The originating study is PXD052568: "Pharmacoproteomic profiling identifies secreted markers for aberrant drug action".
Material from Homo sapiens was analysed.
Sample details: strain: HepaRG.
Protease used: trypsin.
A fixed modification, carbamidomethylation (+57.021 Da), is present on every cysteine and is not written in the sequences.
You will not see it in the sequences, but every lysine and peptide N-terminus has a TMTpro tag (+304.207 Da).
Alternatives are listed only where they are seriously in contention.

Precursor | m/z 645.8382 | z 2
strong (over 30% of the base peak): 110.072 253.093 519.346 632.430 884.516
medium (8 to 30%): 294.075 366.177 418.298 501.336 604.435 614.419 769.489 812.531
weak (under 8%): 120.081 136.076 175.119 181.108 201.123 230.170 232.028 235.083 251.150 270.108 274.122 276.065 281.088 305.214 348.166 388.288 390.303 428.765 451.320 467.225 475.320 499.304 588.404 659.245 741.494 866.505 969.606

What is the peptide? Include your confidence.
LTLHDLCD
Reliability: near certain, 99%

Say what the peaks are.
m/z 110.072: imm. H
m/z 884.516: b5
m/z 632.430: b3
m/z 519.346: b2
m/z 253.093: HD internal
m/z 769.489: b4
m/z 418.298: b1
m/z 294.075: y2
m/z 614.419: b3-H2O
m/z 604.435: a3
m/z 366.177: LHD internal
m/z 501.336: b2-H2O
m/z 741.494: a4
m/z 305.214: intact tag
m/z 390.303: a1
m/z 276.065: y2-H2O
m/z 659.245: y5
m/z 866.505: b5-H2O
m/z 467.225: TLHD internal
m/z 251.150: LH internal
m/z 274.122: LC internal
m/z 499.304: b6++

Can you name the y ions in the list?
y2 and y5.

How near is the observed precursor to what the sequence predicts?
Calc. m/z 645.8378, error +0.6 ppm.

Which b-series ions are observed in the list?
b1, b2, b3, b4, b5 and b6.

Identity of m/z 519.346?
You are looking at b2 at m/z 519.346, which corresponds to the first 2 residues (LT), charge 1+.